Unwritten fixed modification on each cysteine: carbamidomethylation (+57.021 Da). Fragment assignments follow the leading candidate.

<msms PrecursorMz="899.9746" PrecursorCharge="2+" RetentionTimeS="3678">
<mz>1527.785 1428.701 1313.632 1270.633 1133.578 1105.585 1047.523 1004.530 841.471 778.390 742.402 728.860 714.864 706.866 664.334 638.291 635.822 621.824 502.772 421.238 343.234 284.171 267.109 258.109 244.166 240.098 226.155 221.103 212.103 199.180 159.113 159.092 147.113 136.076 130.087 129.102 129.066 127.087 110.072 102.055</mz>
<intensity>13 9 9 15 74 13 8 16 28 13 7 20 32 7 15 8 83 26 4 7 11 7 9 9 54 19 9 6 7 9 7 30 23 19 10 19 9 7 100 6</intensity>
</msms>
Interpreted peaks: 147.113 (y1), 244.166 (y2), 343.234 (y3), 742.402 (b7), 841.471 (b8), 421.238 (b8(2+)), 1004.530 (b9), 502.772 (b9(2+)), 1133.578 (b10), 1270.633 (b11), 635.822 (b11(2+)), 728.860 (b12(2+)), 778.390 (b13(2+)), 129.102 (y1-18), 130.087 (y1-17), 226.155 (y2-18), 1105.585 (a10), 267.109 (internal EH), 102.055 (imm E), 110.072 (imm H), 136.076 (imm Y), 159.092 (imm W)
Sequences that fit:
  AVRALCAVYEHWVPK (prob. 0.99)
Formula: C83H127N23O20S; Explained intensity: 73%; Bonds covered: 8 of 14; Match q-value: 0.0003; Protein match: UDP-glucose 6-dehydrogenase (Ugdh, O70475); Location: 191-205; Order taken from the database: A1-A7

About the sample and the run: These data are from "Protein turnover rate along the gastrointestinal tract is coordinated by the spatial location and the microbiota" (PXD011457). The sample analysed here came from Mus musculus. Proteolysis: trypsin. Peptide fragmentation: HCD.